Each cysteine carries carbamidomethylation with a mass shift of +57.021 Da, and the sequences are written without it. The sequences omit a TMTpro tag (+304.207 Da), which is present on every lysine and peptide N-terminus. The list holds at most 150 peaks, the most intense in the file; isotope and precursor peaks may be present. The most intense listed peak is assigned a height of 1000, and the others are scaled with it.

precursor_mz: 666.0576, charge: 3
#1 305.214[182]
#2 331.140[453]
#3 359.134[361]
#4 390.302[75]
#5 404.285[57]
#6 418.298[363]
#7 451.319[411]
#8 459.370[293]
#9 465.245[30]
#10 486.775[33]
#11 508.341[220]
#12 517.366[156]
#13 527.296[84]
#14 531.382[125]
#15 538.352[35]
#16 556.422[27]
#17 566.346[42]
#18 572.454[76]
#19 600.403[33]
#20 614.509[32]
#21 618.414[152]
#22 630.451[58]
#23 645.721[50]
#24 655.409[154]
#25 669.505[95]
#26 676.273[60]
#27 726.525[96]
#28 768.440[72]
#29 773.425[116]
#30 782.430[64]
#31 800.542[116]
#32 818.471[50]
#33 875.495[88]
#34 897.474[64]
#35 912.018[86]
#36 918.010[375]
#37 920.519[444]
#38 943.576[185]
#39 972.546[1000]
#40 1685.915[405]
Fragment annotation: 451.32 y1, 566.35 y2, 768.44 y4, 527.30 y6 2+, 418.30 b1, 531.38 b2, 618.41 b3, 943.58 b6, 773.43 b11 2+, 600.40 b3-H2O, 390.30 a1, 305.21 whole tag
Ranking:
#1 ILSPLDRETTDK (prob. 99%)
Theoretical neutral mass: 1995.1498 Da
Mass error: +0.6 ppm
Intensity explained: 27%
Source protein: Protocadherin Fat 1 (FAT1, Q14517)
Protein positions: 776-787
Protein's organism: Homo sapiens
Measured neutral mass: 1995.151 Da

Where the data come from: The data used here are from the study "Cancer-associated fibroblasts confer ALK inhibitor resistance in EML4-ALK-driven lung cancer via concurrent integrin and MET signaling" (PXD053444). The sample comes from Homo sapiens. Sample conditions: run type: fraction series; extract: whole proteome (no phospho-enrichment); tmt channels: vehicle (DMSO) or ALK inhibitor (AL1), monoculture or coculture with fibroblasts, 4 replicates each; fraction: 17. Proteolytic enzyme: trypsin. The instrument was Q Exactive.